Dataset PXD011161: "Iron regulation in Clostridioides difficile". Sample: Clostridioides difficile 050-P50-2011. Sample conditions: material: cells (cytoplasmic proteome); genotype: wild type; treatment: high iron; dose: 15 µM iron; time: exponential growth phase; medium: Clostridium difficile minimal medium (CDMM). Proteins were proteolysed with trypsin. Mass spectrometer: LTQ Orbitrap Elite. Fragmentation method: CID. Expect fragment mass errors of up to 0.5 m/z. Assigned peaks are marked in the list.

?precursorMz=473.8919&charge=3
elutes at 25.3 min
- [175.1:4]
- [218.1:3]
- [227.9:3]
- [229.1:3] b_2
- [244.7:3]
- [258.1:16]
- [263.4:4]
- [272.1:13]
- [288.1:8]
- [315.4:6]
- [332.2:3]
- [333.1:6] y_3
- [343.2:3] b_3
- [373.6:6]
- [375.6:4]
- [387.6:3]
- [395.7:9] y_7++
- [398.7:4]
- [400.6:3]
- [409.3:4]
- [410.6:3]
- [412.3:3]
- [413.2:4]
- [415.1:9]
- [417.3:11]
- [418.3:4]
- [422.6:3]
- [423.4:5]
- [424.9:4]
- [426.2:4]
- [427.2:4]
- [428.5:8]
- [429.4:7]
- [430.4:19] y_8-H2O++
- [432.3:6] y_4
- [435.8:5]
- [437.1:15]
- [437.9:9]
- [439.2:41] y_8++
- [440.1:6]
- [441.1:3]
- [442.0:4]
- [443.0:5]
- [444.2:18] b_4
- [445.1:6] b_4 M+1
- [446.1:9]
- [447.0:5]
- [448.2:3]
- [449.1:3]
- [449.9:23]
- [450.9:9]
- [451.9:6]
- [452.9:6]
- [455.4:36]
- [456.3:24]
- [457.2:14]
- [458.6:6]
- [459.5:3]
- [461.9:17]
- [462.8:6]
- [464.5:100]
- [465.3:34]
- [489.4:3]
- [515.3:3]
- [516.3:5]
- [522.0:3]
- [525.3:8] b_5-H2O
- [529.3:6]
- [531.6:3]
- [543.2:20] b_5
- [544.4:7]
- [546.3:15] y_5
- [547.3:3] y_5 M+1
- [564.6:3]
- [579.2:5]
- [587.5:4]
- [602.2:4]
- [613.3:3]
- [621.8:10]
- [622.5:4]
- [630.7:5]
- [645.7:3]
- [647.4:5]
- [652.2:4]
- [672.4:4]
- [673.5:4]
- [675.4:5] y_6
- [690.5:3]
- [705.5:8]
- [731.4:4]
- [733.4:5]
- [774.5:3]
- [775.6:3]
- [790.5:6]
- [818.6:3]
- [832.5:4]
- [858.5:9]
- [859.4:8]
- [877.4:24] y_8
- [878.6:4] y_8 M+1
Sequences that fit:
1) VENTVSDENVDAK [99%]
Elemental formula: C57H94N16O26
Explained intensity: 23%
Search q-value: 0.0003
Protein: Trigger factor (tig, Q180E9)
Residues: 129-141
Precursor neutral mass: 1418.654 Da